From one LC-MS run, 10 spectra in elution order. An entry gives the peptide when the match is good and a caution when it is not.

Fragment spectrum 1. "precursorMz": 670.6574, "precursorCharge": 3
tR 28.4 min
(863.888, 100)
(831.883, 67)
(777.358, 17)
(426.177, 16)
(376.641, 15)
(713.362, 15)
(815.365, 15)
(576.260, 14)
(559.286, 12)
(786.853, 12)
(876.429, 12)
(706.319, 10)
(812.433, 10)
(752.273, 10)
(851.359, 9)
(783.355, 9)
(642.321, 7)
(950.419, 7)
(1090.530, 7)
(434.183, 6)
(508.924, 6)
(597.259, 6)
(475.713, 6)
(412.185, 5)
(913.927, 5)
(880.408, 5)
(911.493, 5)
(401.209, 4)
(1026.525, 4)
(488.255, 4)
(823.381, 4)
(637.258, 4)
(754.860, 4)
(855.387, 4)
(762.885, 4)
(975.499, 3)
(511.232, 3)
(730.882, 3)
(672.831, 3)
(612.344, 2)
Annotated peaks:
488.255 → y4
559.286 → y5 +A
706.319 → y6 +M[Oxidation]
777.358 → y7 +A
876.429 → y8 +V
975.499 → y9 +V
1090.530 → y10 +D
786.853 → y15^2+
815.365 → y16^2+ +G
863.888 → y17^2+ +P
576.260 → y17^3+
642.321 → y6-CH4SO
713.362 → y7-CH4SO
812.433 → y8-CH4SO
911.493 → y9-CH4SO
1026.525 → y10-CH4SO
855.387 → y17-NH3^2+
Sequences that fit:
1) ALVPGC[Propionamide]GGGHDVVAM[Oxidation]ASPER (70%)

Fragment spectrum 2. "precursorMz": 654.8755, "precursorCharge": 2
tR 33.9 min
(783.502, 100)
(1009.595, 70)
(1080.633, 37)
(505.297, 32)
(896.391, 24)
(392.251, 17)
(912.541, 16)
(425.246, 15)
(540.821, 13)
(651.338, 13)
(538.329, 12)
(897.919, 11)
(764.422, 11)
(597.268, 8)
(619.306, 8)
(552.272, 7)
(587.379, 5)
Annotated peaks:
587.379 → y5
783.502 → y7 +PV
392.251 → y7^2+
912.541 → y8 +E
1009.595 → y9 +P
505.297 → y9^2+
1080.633 → y10 +A
540.821 → y10^2+
538.329 → int(PVEVI)
651.338 → int(PEPVEV)
Sequences that fit:
1) VEAPEPVEVIVK (90%)
Order taken from the database: V1-E2, P6-V7, E8-K12

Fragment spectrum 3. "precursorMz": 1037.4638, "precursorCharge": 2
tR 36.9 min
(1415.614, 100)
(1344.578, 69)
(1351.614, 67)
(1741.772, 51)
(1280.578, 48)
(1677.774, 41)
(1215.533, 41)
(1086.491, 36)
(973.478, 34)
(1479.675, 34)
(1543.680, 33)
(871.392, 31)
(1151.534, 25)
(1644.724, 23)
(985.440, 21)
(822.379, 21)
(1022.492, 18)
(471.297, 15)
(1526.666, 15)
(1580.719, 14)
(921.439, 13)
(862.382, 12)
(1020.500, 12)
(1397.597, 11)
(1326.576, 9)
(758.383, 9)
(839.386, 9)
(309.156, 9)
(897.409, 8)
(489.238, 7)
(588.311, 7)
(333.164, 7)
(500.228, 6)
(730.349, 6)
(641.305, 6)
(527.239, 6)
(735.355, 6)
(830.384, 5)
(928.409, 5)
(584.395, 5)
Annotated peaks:
489.238 → y4
588.311 → y5 +V
735.355 → y6 +M[Oxidation]
822.379 → y7 +S
985.440 → y8 +Y
1086.491 → y9 +T
1215.533 → y10 +E
1344.578 → y11 +E
1415.614 → y12 +A
1543.680 → y13 +Q
1644.724 → y14 +T
1741.772 → y15 +P
871.392 → y15^2+
928.409 → y16^2+ +N
730.349 → b7
758.383 → y7-CH4SO
921.439 → y8-CH4SO
1022.492 → y9-CH4SO
1151.534 → y10-CH4SO
1280.578 → y11-CH4SO
1326.576 → y11-H2O
1351.614 → y12-CH4SO
1397.597 → y12-H2O
1479.675 → y13-CH4SO
1580.719 → y14-CH4SO
1677.774 → y15-CH4SO
839.386 → y15-CH4SO^2+
862.382 → y15-H2O^2+
641.305 → b6-H2O
Sequences that fit:
1) AFNPTQAEETYSM[Oxidation]VT[Formyl]ANR (85%)
Protein's organism: Arabidopsis thaliana
Order taken from the database: A1-F2, T15-R18

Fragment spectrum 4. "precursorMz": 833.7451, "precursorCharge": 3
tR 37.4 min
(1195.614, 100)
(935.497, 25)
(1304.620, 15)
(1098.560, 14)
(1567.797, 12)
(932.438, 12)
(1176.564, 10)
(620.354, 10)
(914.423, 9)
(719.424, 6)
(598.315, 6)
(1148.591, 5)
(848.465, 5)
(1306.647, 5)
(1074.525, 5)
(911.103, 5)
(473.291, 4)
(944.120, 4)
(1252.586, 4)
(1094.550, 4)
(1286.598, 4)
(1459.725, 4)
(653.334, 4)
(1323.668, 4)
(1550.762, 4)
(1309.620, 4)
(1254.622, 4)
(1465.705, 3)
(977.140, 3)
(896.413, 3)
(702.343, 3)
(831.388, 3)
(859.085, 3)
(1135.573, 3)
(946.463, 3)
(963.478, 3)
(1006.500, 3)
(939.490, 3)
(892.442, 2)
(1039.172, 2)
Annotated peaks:
473.291 → y4
620.354 → y5 +F
719.424 → y6 +V
848.465 → y7 +E
935.497 → y8 +S
1098.560 → y9 +Y
1195.614 → y10 +P
598.315 → y10^2+
1323.668 → y11 +Q
1567.797 → y13 +PF
831.388 → b8
932.438 → b9 +T
1176.564 → b11 +PF
1304.620 → b12 +Q
1306.647 → y11-NH3
653.334 → y11-H2O^2+
1550.762 → y13-NH3
914.423 → b9-H2O
1286.598 → b12-H2O
Sequences that fit:
1) TEAADAK[Carbamidomethyl]STPFQPYSEVFGIQR (55%)
2) TE[Carbamidomethyl]AADAKSTPFQPYSEVFGIQR (5%)
3) TEAAD[Carbamidomethyl]AKSTPFQPYSEVFGIQR (5%)
Same sequence; the site is what is uncertain.

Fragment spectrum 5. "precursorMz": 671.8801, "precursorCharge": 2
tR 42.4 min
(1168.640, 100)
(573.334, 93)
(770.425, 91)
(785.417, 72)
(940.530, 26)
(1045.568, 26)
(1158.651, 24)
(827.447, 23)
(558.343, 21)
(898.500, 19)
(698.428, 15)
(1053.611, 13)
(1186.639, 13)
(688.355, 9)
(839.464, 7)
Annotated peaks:
573.334 → y5
688.355 → y6 +D
785.417 → y7 +P
898.500 → y8 +L
1045.568 → y9 +F
1158.651 → y10 +I
558.343 → b4
770.425 → b6 +PD
827.447 → b7 +G
940.530 → b8 +L
1053.611 → b9 +L
1168.640 → b10 +D
Sequences that fit:
1) [Formyl]-RIFLPDGLLDR (85%)
Order taken from the database: none

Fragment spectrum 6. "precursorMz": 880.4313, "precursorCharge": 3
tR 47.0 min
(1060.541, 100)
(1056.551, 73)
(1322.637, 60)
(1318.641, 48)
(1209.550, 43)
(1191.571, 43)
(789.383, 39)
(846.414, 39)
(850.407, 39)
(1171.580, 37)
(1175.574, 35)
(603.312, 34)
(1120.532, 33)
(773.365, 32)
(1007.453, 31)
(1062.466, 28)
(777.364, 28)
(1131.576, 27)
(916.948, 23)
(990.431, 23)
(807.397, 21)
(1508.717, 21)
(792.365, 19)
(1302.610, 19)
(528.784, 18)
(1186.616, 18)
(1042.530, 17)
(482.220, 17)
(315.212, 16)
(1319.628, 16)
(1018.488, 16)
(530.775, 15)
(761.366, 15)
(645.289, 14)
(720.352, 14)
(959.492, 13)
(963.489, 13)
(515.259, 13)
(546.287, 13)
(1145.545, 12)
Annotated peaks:
546.287 → y6
603.312 → y7 +G
789.383 → y8 +W
846.414 → y9 +G
959.492 → y10 +L
1056.551 → y11 +P
528.784 → y11^2+
1171.580 → y12 +D
1318.641 → y13 +F
1508.717 → y14 +W[Trp->Kynurenin]
916.948 → y18^2+
807.397 → b8
1018.488 → b11 +PGG
1131.576 → b12 +L
1175.574 → y23-H2O^2+
Sequences that fit:
1) LTGTDVGYPGGLW[Trp->Kynurenin]FDPLGWGSGSPAK (30%)
2) LTGTDVGYPGGLWFDPLGW[Trp->Kynurenin]GSGSPAK (5%)
Same sequence; the site is what is uncertain.

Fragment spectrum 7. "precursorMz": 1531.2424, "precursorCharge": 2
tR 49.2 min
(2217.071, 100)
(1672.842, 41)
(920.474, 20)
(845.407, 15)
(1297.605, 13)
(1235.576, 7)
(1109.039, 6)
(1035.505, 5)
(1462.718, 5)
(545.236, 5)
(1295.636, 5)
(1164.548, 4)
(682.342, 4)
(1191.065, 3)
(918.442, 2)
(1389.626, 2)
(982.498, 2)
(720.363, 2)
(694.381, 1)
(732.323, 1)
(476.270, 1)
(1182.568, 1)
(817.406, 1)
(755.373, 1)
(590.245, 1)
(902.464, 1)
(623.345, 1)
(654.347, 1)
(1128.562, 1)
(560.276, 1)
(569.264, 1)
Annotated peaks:
476.270 → y4
623.345 → y5 +F
694.381 → y6 +A
920.474 → y8 +PE
1035.505 → y9 +D
1164.548 → y10 +E
1235.576 → y11 +A
1462.718 → y13 +NL
1672.842 → y15 +PL
2217.071 → y21
1109.039 → y21^2+
1295.636 → y24^2+ +PLY
569.264 → b6
682.342 → b7 +L
845.407 → b8 +Y
1389.626 → b14
902.464 → y8-H2O
654.347 → a7
817.406 → a8
545.236 → int(PGGAFD)
Sequences that fit:
1) GEGLDPLYPGGAFDPLNLAEDPEAFSELK (90%)
Order taken from the database: G1-D5, P9-D14, P15-L16, N17-L18, P22-E23, S26-K29

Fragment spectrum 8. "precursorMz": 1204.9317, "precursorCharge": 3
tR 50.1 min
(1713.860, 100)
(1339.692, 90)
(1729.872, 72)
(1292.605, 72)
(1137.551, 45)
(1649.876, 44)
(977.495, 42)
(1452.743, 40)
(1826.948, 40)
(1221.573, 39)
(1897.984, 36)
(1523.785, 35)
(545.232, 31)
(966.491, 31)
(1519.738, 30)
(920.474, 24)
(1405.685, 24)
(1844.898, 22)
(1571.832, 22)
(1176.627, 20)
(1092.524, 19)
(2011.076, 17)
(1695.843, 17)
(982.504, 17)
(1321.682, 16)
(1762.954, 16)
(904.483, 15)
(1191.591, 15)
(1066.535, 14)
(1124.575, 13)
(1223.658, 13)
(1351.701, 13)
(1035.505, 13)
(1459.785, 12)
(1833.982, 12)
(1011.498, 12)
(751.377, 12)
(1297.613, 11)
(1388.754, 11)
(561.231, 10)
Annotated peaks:
977.495 → y8
1092.524 → y9 +D
1221.573 → y10 +E
1292.605 → y11 +A
1405.685 → y12 +L
1519.738 → y13 +N
1729.872 → y15 +PL
1844.898 → y16 +D
1137.551 → y21^2+
966.491 → b11
1176.627 → b13 +PL
1339.692 → b14 +Y
1321.682 → b14-H2O
Sequences that fit:
1) IGGGPLGEGLDPLYPGGAFDPLNLAEDPE[Carbamidomethyl]AFSELK (10%)
2) IGGGPLGEGLDPLYPGGAFDPLNLAEDPEAFSE[Carbamidomethyl]LK (10%)
3) IGGGPLGEGLDPLYPGGAFDPLNLAEDPEAFSELK[Carbamidomethyl] (10%)
Same sequence; the site is what is uncertain.

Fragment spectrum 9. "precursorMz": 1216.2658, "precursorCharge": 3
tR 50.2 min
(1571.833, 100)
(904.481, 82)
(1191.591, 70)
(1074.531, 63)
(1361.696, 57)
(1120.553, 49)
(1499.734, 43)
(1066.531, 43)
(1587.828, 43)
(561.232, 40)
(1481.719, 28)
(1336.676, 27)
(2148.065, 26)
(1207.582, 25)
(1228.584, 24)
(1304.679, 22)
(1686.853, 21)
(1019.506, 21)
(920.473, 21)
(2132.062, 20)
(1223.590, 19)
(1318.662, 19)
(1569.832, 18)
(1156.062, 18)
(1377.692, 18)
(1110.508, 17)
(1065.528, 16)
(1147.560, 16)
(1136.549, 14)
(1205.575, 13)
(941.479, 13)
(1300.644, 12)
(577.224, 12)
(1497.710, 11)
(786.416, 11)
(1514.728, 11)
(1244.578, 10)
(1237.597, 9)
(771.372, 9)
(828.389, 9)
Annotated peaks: no ion series assigned
Sequences that fit: no peptide assigned

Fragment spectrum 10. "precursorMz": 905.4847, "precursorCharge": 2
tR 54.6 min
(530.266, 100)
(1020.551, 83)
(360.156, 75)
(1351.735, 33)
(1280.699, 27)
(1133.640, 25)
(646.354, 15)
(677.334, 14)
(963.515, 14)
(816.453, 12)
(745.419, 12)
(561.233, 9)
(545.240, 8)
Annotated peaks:
646.354 → y7
745.419 → y8 +V
816.453 → y9 +A
963.515 → y10 +F
1020.551 → y11 +G
1133.640 → y12 +L
1280.699 → y13 +F
1351.735 → y14 +A
360.156 → b3 +[Formyl]-LAM[Oxidation]
530.266 → b5 +VA
677.334 → b6 +F
Sequences that fit:
1) [Formyl]-LAM[Oxidation]VAFLGFAVQAAATGK (90%)
Order taken from the database: L1-M3, Q12-K18

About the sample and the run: The sample material stems from Arabidopsis thaliana. Protease used: trypsin. Measurements were performed with Q Exactive as the instrument.